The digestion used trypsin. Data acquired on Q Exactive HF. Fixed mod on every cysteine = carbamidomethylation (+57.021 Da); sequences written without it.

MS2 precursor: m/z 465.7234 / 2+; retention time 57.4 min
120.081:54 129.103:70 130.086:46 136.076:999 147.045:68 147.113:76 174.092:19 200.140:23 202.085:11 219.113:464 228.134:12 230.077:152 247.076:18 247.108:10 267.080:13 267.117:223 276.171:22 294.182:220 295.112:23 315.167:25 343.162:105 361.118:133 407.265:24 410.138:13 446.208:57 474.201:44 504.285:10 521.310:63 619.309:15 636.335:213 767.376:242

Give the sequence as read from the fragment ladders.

With a charge of 2+, the precursor at m/z 465.7234 amounts to 929.432 Da as a neutral molecule.

The y ladder begins at 19.018 (water plus a proton) and is read from the C-terminus:
y1 147.113: +128.095 = K
y2 294.182: +147.069 = F
y3 407.265: +113.083 = L/I
y4 521.310: +114.045 = N
y5 636.335: +115.025 = D
y6 767.376: +131.041 = M
Interval from the last y ion to the full peptide (MH+): 163.06 = Y

b series (read from the N-terminus; start 1.007, a proton):
b2 295.112: +294.105 = tentatively F + M(+15.99), or M + Y, order unknown
b3 410.138: +115.026 = D

The spectrum is assigned to YMDNIFK, calculated mass 929.432 Da. Note that the steps do not separate L from I.

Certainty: near certain
Labelled peaks: 120.081 (F immonium), 129.103 (y1-H2O), 130.086 (y1-NH3), 136.076 (Y immonium), 147.113 (y1), 200.140 (internal NI-CO), 228.134 (internal NI), 230.077 (internal DN), 247.076 (internal MD), 267.117 (a2), 276.171 (y2-H2O), 294.182 (y2), 295.112 (b2), 343.162 (internal DNI), 361.118 (internal MDN), 407.265 (y3), 410.138 (b3), 474.201 (internal MDNI), 504.285 (y4-NH3), 521.310 (y4), 619.309 (y5-NH3), 636.335 (y5), 767.376 (y6)